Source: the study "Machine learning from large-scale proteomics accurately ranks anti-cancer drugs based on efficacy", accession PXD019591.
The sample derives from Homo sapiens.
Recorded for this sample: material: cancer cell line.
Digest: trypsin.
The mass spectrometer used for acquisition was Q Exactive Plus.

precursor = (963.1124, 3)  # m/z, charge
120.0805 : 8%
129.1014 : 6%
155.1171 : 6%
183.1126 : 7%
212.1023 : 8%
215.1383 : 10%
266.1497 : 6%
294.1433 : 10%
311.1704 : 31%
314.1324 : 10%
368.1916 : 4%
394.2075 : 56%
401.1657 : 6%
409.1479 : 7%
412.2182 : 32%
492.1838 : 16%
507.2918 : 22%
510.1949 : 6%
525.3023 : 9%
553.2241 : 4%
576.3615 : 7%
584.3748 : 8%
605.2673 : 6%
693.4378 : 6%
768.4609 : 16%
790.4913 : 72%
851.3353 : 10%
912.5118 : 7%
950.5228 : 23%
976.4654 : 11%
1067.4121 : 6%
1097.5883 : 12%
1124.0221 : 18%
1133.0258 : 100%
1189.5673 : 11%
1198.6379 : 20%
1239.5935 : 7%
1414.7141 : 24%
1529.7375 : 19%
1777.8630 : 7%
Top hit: S[Phospho]LQTLPTDSSTFDTDTFC[Carbamidomethyl]PPRPKPV (prob. 99%)
Calculated mass: 2886.3147 Da | Intensity explained: 73% | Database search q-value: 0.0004 | From protein: Mitochondrial dynamics protein MIEF1 (MIEF1, Q9NQG6) | Position in protein: 94-118 | Organism: Homo sapiens | Neutral mass: 2886.315 Da | Residues the ladder does not order: S1-Q3, P6-D8, T11-F12, T14-D15, P20-K23, P24-V25
Peak labels: immonium F at 120.08 | b2-98 at 183.11 | y2 at 215.14 | b3-98 at 311.17 | int PTD at 314.13 | int PTDS at 401.17 | b3 at 409.15 | b4-98 at 412.22 | b4-18 at 492.18 | b4 at 510.19 | b5-98 at 525.30 | int PPRPK at 576.36 | b5-18 at 605.27 | y6 at 693.44 | y7 at 790.49 | y8 at 950.52 | y17^2 at 976.47 | y9 at 1097.59 | y20-18^2 at 1124.02 | y20^2 at 1133.03 | y21^2 at 1189.57 | y10 at 1198.64 | y12 at 1414.71 | y13 at 1529.74 | y15 at 1777.86